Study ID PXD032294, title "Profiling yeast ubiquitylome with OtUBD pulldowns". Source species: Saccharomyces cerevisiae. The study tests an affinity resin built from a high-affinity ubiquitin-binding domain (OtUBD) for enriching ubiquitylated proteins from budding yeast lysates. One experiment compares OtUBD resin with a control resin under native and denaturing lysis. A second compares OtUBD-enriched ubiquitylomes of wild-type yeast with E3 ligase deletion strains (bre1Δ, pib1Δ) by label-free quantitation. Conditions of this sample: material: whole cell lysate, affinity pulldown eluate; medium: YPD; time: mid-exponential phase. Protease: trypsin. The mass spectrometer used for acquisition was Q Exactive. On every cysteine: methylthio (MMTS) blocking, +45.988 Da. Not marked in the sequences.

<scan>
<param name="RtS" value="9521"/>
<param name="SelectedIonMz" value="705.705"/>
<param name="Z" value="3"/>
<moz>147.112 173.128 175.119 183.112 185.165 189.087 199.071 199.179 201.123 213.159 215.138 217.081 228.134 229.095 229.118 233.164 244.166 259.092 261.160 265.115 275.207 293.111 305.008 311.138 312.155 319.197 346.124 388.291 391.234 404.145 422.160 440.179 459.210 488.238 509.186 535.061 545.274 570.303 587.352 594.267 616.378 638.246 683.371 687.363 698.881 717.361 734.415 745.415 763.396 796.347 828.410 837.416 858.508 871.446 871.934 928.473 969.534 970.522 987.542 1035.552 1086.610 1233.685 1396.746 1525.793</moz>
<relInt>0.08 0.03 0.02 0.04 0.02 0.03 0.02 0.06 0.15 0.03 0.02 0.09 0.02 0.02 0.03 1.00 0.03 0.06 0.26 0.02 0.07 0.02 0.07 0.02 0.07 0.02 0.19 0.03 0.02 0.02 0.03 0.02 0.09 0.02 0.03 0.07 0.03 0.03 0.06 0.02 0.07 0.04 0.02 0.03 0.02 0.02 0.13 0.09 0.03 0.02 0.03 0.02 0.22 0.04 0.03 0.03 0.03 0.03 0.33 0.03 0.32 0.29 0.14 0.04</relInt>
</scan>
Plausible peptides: {"FILSEEYFVELENNLKK": 0.99}
Modified residues: none
From protein: Glucose-signaling factor 2 (GSF2, Q04697)
Position in protein: 321-337
Measured neutral mass: 2114.093 Da
Order taken from the database: F1-I2, S4-E5
Annotated peaks: 147.11 y(1) +K | 275.21 y(2) +K | 388.29 y(3) +L | 616.38 y(5) +NN | 745.42 y(6) +E | 858.51 y(7) +L | 987.54 y(8) +E | 1086.61 y(9) +V | 1233.69 y(10) +F | 1396.75 y(11) +Y | 698.88 y(11)^2+ | 1525.79 y(12) +E | 763.40 y(12)^2+ | 871.45 y(14)^2+ +SE | 261.16 b(2) +FI | 969.53 y(8)-18 | 970.52 y(8)-17 | 233.16 a(2) | 173.13 int(LS-28) | 183.11 int(LS-18) | 189.09 int(SE-28) | 199.07 int(SE-18) | 201.12 int(LS) | 217.08 int(SE) | 228.13 int(NL) | 229.10 int(NN) | 229.12 int(VE) | 259.09 int(EE) | 293.11 int(EY) | 311.14 int(YF) | 346.12 int(SEE) | 440.18 int(EYF) | 459.21 int(LSEE) | 509.19 int(SEEY)